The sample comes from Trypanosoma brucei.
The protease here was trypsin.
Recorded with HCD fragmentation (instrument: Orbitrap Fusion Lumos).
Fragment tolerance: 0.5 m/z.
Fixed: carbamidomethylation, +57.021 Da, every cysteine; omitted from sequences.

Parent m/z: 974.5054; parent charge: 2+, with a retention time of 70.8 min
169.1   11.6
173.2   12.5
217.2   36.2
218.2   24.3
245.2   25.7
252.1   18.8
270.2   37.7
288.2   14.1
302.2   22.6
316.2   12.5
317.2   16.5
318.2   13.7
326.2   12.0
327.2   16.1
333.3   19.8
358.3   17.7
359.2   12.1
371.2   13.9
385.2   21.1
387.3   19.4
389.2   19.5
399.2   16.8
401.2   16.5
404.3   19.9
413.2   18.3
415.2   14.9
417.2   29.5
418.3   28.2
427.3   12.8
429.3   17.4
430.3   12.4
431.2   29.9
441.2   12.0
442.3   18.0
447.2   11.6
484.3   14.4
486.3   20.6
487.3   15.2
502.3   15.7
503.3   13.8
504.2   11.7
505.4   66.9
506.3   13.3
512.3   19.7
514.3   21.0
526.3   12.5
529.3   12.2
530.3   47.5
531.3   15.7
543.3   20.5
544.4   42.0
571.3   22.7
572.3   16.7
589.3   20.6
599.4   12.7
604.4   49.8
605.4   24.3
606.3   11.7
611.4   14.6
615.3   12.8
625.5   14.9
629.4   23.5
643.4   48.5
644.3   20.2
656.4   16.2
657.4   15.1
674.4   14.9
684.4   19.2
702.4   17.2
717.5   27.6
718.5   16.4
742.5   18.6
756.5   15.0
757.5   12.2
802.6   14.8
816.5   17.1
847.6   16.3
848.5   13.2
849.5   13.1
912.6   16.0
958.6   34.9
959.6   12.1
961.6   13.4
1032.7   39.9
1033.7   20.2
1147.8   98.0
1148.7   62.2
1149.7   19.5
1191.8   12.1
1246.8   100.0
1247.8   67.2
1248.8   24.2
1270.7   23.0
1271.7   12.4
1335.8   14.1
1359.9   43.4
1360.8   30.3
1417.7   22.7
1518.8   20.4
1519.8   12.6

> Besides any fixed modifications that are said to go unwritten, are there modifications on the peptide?
Nope.

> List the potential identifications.
GDDGPFLVDSEVIVSTVAK, probability 0.99

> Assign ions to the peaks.
418.3 y4; 505.4 y5 +S; 604.4 y6 +V; 717.5 y7 +I; 816.5 y8 +V; 1032.7 y10 +SE; 1147.8 y11 +D; 1246.8 y12 +V; 1359.9 y13 +L; 802.6 y15++ +PF; 173.2 b2 +GD; 288.2 b3 +D; 442.3 b5 +GP; 589.3 b6 +F; 702.4 b7 +L; 270.2 b3-H2O; 327.2 b4-H2O; 571.3 b6-H2O; 684.4 b7-H2O; 674.4 a7; 317.2 y3 or a4; 506.3 y5 isotope; 605.4 y6 isotope; 718.5 y7 isotope; 1033.7 y10 isotope; 1148.7 y11 isotope; 1247.8 y12 isotope; 1360.8 y13 isotope